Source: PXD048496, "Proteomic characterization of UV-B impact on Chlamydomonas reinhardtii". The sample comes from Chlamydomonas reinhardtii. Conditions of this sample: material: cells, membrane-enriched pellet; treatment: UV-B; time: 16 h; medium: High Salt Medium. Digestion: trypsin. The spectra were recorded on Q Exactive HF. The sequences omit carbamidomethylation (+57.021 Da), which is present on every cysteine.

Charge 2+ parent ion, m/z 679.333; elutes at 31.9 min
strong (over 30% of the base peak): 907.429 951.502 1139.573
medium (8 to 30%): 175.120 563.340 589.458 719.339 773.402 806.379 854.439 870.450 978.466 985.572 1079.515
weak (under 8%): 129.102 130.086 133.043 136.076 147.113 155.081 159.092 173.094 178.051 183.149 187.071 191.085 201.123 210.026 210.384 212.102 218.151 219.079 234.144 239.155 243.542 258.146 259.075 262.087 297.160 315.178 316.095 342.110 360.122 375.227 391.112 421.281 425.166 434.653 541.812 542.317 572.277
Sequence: M[+15.9949]ASTPYQLQFR
Match probability: 0.90
Next best: nothing close
Formula: C60H92N16O18S
Monoisotopic mass: 1356.6496 Da
Matched intensity: 44%
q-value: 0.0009
Taxon: Chlamydomonas reinhardtii
Measured neutral mass: 1356.651 Da
Peak assignments: 951.502 y7; 1139.573 y9; 854.439 y6; 563.340 y4; 175.120 y1; 191.085 a2; 219.079 b2; 136.076 immonium Y; 155.081 b2-CH4SO
Probably mixed in: EM[+15.9949]TATSFYFSR [z=2] - 806.379 y6; 907.429 y7; 978.466 y8; 1079.515 y9